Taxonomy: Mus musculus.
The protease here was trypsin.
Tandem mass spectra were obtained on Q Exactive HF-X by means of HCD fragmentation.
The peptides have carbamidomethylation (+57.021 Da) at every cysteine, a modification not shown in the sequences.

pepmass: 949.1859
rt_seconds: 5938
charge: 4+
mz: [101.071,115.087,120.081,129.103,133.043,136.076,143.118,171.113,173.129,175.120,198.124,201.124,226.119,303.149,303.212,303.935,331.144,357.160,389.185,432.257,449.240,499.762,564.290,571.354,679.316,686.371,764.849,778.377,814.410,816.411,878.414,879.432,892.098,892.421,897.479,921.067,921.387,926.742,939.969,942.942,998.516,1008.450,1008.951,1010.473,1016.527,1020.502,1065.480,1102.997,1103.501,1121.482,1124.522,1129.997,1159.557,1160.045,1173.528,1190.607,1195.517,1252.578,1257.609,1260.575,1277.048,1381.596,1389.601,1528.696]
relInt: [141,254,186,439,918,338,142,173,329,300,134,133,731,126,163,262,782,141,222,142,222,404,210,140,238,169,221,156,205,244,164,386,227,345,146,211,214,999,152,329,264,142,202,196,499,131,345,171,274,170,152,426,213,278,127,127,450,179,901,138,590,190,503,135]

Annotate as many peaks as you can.
imm. Q at 101.071, imm. F at 120.081, imm. C(cam) at 133.043, imm. Y at 136.076, a2 at 173.129, y1 at 175.120, int. PQ-CO at 198.124, b2 at 201.124, int. PQ at 226.119, y2 at 303.212, int. PQY at 389.185, y3 at 432.257, b8-H2O^2 at 449.240, b9-H2O^2 at 499.762, b5 at 571.354, b6 at 686.371, y11^2 at 764.849, y13^2 at 878.414, b8-H2O at 897.479, y21^3 at 926.742, y14^2 at 942.942, b9-H2O at 998.516, y15^2 at 1008.450, y15^2 iso1 at 1008.951, b9 at 1016.527, y16^2 at 1065.480, y17-NH3^2 at 1121.482, y8 at 1124.522, y17^2 at 1129.997, y18^2 at 1195.517, y9 at 1252.578, y19^2 at 1277.048, y10 at 1381.596, y21^2 at 1389.601, y11 at 1528.696

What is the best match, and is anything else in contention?
SLKELDQTTPQYMENMEQVFEQCQQFEEKR (confidence 99%)
Probable second peptide in the scan: VACPVIEVINDKDMSYMTVDNFQR/3 at m/z 948.78, with b2 at 171.113, b3 at 331.144, y4 at 564.290, y5 at 679.316, y7 at 879.432, y8 at 1010.473, y10 at 1260.575